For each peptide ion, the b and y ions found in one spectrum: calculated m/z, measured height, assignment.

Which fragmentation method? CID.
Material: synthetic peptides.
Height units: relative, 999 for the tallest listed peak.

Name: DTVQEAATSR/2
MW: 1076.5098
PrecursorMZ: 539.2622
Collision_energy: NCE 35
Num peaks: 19
175.12 171 y1
217.08 143 b2
262.15 342 y2
316.15 171 b3
363.20 742 y3
381.69 228 y7(2+)
431.22 628 y8(2+)
434.24 771 y4
444.21 285 b4
481.75 200 y9(2+)
505.27 685 y5
573.25 314 b5
634.32 799 y6
644.29 314 b6
715.33 400 b7
762.37 999 y7
816.37 285 b8
861.44 228 y8
903.41 143 b9

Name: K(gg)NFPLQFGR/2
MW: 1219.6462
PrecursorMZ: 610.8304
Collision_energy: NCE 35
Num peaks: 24
175.12 20 y1
232.14 110 y2
254.14 10 y4(2+)
301.16 10 b4(2+)
310.68 40 y5(2+)
357.19 160 b2
357.70 30 b5(2+)
359.21 10 y6(2+)
379.21 300 y3
421.73 20 b6(2+)
432.74 20 y7(2+)
489.76 50 y8(2+)
495.26 30 b7(2+)
504.26 529 b3
507.27 190 y4
523.77 50 b8(2+)
620.35 70 y5
714.39 120 b5
717.40 999 y6
842.45 190 b6
864.47 470 y7
978.52 80 y8
989.52 130 b7
1046.54 60 b8

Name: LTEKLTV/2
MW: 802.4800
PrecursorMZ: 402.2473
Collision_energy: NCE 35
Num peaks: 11
118.09 40 y1
215.14 390 b2
219.13 60 y2
344.18 80 b3
345.71 30 y6(2+)
460.31 90 y4
472.28 30 b4
585.36 70 b5
589.36 999 y5
686.41 280 b6
690.40 240 y6

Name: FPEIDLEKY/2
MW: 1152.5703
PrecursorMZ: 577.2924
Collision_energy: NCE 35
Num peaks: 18
182.08 50 y1
245.13 100 b2
310.18 110 y2
374.17 100 b3
439.22 40 y3
455.23 50 y7(2+)
486.76 40 b8(2+)
487.26 60 b4
503.76 999 y8(2+)
552.30 130 y4
602.28 120 b5
667.33 170 y5
715.37 60 b6
780.41 170 y6
844.41 300 b7
909.46 310 y7
972.50 160 b8
1006.51 100 y8

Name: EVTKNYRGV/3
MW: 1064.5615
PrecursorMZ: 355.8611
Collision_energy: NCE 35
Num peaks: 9
175.11 105 y2
247.64 158 y4(2+)
304.66 368 y5(2+)
331.21 736 y3
368.71 894 y6(2+)
419.23 999 y7(2+)
468.77 105 y8(2+)
494.27 263 y4
608.32 53 y5

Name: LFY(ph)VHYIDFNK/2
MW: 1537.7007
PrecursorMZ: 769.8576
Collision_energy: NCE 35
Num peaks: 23
261.16 190 y2
400.20 20 y6(2+)
408.22 629 y3
468.73 50 y7(2+)
504.19 839 b3
518.27 30 y8(2+)
523.25 549 y4
566.25 30 b8(2+)
603.26 290 b4
636.34 500 y5
639.78 999 y9(2+)
696.80 30 b10(2+)
713.32 579 y10(2+)
740.32 719 b5
799.40 859 y6
903.38 529 b6
936.46 939 y7
1016.46 470 b7
1035.53 420 y8
1131.49 779 b8
1278.56 430 b9
1392.60 130 b10
1425.62 10 y10